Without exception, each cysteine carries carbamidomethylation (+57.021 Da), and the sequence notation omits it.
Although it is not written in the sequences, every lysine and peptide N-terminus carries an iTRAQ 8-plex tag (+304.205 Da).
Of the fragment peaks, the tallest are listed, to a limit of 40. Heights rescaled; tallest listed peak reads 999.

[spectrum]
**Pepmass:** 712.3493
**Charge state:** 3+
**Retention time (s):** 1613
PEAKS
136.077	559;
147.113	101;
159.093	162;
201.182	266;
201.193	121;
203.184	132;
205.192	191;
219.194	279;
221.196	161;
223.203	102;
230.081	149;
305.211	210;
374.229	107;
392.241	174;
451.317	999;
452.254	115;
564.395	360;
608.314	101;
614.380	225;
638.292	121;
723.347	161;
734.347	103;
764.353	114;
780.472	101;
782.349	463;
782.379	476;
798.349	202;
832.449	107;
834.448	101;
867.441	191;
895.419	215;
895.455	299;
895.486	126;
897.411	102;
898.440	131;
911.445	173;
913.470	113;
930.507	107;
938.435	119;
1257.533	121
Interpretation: SMDSGIYM[Oxidation]DNSYK
Posterior probability: 0.45
Competing matches: SM[Oxidation]DSGIYMDNSYK (0.45)
Too few site-determining ions to place the modification firmly.
Protein match: Caspase-3 (CASP3, Q8MJU1) | Species: Felis catus | Neutral mass: 2134.026 Da
Fragment ions (top candidate): 136.077 -> immonium Y | 305.211 -> tag ion | 392.241 -> b1 | 451.317 -> y1 | 614.380 -> y2 | 764.353 -> b5-H2O | 782.379 -> b5 | 798.349 -> y11-NH3(2+) | 895.455 -> b6 | 913.470 -> y5-NH3

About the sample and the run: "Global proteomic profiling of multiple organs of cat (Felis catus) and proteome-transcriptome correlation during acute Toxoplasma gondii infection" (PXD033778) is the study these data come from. Organism(s): Felis catus. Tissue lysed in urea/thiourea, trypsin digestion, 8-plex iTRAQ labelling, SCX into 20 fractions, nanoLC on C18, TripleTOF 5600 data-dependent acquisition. The sample: time: 7 days post-infection. The enzyme used for digestion was trypsin. Acquired on TripleTOF 5600.